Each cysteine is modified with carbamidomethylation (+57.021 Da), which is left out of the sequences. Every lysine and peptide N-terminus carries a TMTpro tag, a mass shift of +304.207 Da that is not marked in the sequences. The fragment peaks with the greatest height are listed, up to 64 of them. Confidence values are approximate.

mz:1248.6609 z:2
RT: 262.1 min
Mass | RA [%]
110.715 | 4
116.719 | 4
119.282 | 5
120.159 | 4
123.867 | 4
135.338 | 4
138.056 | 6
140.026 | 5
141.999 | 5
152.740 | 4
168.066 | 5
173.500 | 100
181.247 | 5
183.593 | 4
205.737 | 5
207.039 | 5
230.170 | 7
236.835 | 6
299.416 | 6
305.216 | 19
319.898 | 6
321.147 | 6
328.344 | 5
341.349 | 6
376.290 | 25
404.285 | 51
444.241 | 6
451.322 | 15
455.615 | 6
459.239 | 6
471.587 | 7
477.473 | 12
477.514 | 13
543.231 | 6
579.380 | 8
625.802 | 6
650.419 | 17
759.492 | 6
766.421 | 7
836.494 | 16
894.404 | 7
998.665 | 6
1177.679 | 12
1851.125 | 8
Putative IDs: {"VPAGNTDCSLPMIWAQK": "fairly high, 90%"}
Mass error: -3.6 ppm
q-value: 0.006
Protein match: RNA-binding protein Ro60 (RO60, O08848)
Taxon: Mus musculus
Residues the ladder does not order: P2-L10, P11-I13
Peak identities:
y1 +K: 451.322
y2 +Q: 579.380
y3 +A: 650.419
y4 +W: 836.494
y7 +PMI: 1177.679
b1 +V: 404.285
a1: 376.290
tag ion: 305.216

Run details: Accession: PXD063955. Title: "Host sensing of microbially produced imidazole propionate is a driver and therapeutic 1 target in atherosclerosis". In terms of species, the sample is from Mus musculus. Proteins were cut into peptides with trypsin. Peptides were fragmented with HCD and the spectra were recorded on Orbitrap Fusion.